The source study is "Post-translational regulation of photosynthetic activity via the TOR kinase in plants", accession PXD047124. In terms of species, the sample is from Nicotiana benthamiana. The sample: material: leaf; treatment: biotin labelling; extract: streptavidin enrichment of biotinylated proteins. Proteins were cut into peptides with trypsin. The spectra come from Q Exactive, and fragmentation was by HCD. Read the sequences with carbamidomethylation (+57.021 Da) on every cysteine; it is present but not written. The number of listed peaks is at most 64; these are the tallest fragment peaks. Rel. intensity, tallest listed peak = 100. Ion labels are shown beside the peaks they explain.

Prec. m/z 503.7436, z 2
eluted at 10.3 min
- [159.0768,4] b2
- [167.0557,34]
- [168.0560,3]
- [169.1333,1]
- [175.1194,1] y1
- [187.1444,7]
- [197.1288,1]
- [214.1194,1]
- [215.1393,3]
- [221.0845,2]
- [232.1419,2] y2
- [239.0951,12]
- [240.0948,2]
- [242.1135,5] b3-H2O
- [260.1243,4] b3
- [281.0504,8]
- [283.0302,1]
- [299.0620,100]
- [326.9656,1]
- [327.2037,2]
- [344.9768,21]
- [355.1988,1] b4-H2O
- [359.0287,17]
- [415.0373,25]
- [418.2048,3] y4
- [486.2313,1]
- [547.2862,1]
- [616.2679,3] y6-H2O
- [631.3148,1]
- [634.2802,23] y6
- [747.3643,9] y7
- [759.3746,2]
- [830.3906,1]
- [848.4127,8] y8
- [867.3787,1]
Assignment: SATLESGEGR, 99%
Formula: C39H67N13O18
Error: -0.1 ppm
Matched intensity: 20%
Precursor neutral mass: 1005.473 Da